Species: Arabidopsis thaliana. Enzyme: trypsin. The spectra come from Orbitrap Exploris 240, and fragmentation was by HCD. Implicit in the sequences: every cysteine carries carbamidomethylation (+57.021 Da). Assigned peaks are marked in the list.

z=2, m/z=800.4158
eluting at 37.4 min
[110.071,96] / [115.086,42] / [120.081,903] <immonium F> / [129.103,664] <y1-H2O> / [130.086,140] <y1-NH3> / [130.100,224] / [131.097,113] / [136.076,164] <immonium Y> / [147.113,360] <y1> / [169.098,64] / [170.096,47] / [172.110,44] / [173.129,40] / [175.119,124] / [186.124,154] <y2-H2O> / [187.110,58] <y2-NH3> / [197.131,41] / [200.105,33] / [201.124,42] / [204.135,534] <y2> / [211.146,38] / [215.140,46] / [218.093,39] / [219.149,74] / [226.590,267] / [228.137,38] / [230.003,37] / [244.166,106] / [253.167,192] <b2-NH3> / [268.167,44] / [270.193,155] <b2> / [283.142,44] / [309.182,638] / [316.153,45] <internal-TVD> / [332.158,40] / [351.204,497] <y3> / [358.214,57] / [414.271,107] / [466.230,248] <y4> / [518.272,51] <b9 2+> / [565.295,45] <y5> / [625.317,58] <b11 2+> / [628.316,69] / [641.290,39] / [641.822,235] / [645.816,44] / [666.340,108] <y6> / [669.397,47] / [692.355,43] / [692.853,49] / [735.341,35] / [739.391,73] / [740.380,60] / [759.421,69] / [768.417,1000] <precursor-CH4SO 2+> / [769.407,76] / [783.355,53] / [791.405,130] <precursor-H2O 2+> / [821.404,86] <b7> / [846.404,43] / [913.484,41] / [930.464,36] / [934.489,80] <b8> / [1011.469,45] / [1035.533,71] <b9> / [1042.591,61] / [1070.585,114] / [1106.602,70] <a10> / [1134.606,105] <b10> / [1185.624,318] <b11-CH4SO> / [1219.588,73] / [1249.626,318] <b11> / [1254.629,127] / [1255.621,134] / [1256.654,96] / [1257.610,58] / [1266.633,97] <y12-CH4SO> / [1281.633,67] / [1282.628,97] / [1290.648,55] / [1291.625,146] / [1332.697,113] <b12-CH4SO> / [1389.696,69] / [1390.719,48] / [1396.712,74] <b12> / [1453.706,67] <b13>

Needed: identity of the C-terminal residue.
Lysine (K)

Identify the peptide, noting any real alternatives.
{"LRPYSGM[Oxidation]ITVDFGK": 0.99}

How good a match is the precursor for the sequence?
The m/z calculates to 800.4136, so the error is +2.7 ppm.

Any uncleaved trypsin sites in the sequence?
Missed cleavages: none.

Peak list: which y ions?
y1, y2, y3, y4, y5 and y6.

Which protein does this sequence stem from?
At1g50450/F11F12_20 (At1g50450, Q94BZ0), residues 236 to 249; the same sequence is also encoded elsewhere (other genes: 2).